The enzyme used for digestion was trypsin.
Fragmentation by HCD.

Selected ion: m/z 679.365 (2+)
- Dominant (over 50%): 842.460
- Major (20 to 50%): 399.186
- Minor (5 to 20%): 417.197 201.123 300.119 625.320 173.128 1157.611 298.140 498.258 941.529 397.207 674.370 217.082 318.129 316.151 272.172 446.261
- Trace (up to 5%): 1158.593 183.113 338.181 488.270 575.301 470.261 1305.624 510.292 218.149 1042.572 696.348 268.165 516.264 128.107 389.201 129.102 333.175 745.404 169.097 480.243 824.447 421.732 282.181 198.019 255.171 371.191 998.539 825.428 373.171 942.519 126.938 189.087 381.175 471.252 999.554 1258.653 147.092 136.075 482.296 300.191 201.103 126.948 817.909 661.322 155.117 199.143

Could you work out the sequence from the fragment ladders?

A neutral mass of 1356.715 Da follows from the precursor at m/z 679.365 with charge 2+.

Starting from water plus a proton (19.018), the y series reads from the C-terminus:
y2 218.149: +199.131 = a gap, perhaps A + K
y3 333.175: +115.026 = D
y4 446.261: +113.086 = L/I
y5 575.301: +129.040 = E
y6 674.370: +99.069 = V
y7 745.404: +71.034 = A
y8 842.460: +97.056 = P
y9 941.529: +99.069 = V
y10 1042.572: +101.043 = T
y11 1157.611: +115.039 = D
y12 1258.653: +101.042 = T
Going from the last y ion to the whole peptide (MH+): 99.07 = V

Series: b; read from: N-terminus; start: a proton (1.007):
b2 201.123: +200.116 = a gap, perhaps L/I + S, or T + V
b3 316.151: +115.028 = D
b4 417.197: +101.046 = T
b5 516.264: +99.067 = V

Combined: VTDTVPAVELD[199.131 Da]. These steps give only the mass of each gap. Leu and Ile weigh the same, so both are written L.

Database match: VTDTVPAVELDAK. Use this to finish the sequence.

199.131 = AK (calculated 199.132)
The whole peptide comes to 1356.714 Da, against 1356.715 measured.

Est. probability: 99%
Annotation:
mz,ion
129.102,y1-H2O
169.097,PA internal
173.128,a2
183.113,b2-H2O
189.087,TD-CO internal
201.123,b2
217.082,TD internal
218.149,y2
268.165,VPA internal
298.140,b3-H2O
300.119,TDT-H2O internal
316.151,b3
318.129,TDT internal
333.175,y3
389.201,a4
397.207,PAVE internal
399.186,b4-H2O
417.197,b4
421.732,y8^2+
446.261,y4
488.270,a5
498.258,b5-H2O
510.292,PAVEL internal
516.264,b5
575.301,y5
625.320,PAVELD internal
674.370,y6
745.404,y7
824.447,y8-H2O
825.428,y8-NH3
842.460,y8
941.529,y9
1042.572,y10
1157.611,y11
1258.653,y12